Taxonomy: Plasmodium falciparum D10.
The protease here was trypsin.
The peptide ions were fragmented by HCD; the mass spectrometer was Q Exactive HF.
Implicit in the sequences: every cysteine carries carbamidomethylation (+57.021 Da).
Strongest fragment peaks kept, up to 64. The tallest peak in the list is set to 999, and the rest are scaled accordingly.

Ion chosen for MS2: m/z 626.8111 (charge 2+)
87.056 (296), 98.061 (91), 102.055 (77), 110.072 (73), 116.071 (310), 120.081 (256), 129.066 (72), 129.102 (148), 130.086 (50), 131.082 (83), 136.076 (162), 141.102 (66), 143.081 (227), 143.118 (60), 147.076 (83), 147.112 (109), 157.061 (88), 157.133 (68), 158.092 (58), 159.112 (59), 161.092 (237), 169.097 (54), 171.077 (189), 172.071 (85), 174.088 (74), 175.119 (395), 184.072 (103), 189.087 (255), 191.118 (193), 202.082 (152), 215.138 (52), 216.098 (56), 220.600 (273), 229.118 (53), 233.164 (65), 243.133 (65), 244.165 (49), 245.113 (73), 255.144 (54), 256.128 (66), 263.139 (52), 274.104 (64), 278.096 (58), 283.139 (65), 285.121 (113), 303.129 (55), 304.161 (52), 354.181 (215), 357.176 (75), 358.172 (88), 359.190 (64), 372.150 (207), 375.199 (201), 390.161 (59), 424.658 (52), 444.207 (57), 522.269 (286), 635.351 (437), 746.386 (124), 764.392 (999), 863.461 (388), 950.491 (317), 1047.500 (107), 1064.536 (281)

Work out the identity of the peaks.
175.119 is y1 | 304.161 is y2 | 375.199 is y3 | 522.269 is y4 | 635.351 is y5 | 764.392 is y6 | 863.461 is y7 | 950.491 is y8 | 1064.536 is y9 | 189.087 is b2 | 303.129 is b3 | 390.161 is b4 | 158.092 is y1-17 | 358.172 is y3-17 | 746.386 is y6-18 | 1047.500 is y9-17 | 171.077 is b2-18 | 285.121 is b3-18 | 372.150 is b4-18 | 161.092 is a2 | 174.088 is int. NS-28 | 184.072 is int. NS-18 | 202.082 is int. NS | 215.138 is int. EL-28 | 216.098 is int. TN | 229.118 is int. VE | 243.133 is int. EL | 87.056 is imm N | 102.055 is imm E | 120.081 is imm F

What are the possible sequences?
STNSVELFAER, 0.99